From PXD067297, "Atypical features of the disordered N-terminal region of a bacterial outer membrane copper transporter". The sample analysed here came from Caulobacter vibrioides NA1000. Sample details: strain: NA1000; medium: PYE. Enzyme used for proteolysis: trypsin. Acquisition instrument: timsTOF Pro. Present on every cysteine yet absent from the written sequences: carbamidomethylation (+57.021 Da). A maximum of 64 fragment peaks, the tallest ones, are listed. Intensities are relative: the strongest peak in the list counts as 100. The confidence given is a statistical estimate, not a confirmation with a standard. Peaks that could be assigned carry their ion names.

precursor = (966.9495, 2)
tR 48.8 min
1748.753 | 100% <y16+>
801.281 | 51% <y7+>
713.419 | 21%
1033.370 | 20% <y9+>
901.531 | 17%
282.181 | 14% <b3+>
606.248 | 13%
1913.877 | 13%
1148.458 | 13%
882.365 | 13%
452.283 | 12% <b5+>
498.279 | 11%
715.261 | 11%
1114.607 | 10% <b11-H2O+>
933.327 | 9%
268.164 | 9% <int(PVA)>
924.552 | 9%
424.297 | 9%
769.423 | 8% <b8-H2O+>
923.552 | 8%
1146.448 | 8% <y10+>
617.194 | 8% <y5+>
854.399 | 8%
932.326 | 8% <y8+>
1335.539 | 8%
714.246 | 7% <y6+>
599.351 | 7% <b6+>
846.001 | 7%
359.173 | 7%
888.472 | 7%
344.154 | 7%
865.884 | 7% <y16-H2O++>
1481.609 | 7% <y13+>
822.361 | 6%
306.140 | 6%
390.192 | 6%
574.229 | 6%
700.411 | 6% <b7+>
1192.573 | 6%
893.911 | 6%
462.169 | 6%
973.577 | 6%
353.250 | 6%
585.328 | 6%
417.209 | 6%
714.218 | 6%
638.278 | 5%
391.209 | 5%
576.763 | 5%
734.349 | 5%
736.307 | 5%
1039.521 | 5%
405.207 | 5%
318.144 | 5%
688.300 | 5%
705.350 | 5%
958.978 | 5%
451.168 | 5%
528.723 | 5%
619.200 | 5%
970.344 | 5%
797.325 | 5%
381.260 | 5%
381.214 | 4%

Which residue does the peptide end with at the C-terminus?
E, that is, glutamate.

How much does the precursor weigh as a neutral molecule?
1931.884 Da, found by subtracting 1.00728 from the m/z and multiplying the difference by 2.

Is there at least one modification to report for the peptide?
Nope.

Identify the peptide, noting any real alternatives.
* ALPVAFTSLTMSPHCGDE 0.99

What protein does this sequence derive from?
Phosphomannomutase/phosphoglucomutase (CCNA_02347, A0A0H3CAF5), residues 387 to 404.

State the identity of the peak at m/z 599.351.
Peak m/z 599.351 -> b6+: the first 6 residues (ALPVAF), charge 1+.

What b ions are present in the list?
b3, b5, b6 and b7.

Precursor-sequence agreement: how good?
The calculated m/z equals 966.9451; accordingly, the error equals +4.5 ppm.